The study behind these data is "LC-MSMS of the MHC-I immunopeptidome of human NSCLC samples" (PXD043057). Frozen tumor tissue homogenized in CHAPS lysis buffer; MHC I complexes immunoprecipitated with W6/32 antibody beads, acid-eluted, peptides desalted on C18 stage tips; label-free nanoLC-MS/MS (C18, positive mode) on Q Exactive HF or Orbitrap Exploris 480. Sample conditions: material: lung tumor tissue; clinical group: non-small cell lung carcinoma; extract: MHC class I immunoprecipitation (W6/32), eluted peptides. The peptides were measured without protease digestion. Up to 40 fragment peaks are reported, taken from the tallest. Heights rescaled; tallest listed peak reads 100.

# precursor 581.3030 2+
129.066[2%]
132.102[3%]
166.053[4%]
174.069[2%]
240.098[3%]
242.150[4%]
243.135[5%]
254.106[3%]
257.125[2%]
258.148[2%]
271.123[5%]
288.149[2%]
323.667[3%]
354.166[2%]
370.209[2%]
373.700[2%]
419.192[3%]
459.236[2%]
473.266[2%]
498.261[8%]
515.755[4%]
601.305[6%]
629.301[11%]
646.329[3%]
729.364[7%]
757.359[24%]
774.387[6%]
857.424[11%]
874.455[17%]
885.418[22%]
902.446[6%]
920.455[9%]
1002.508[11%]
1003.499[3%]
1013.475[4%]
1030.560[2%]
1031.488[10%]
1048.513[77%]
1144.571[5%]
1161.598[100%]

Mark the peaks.
132.102 y1 +L | 874.455 y7 | 1030.560 y8 +R | 288.149 b2 +MR | 258.148 b4^2 +AR | 646.329 b5 +M | 323.667 b5^2 | 774.387 b6 +Q | 902.446 b7 +Q | 515.755 b8^2 +Q | 242.150 y2-H2O | 243.135 y2-NH3 | 370.209 y3-H2O | 857.424 y7-NH3 | 271.123 b2-NH3 | 498.261 b4-NH3 | 629.301 b5-NH3 | 757.359 b6-NH3 | 885.418 b7-NH3 | 1013.475 b8-NH3 | 1161.598 p

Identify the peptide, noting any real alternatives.
* MRARMQQQL (secure, 99%)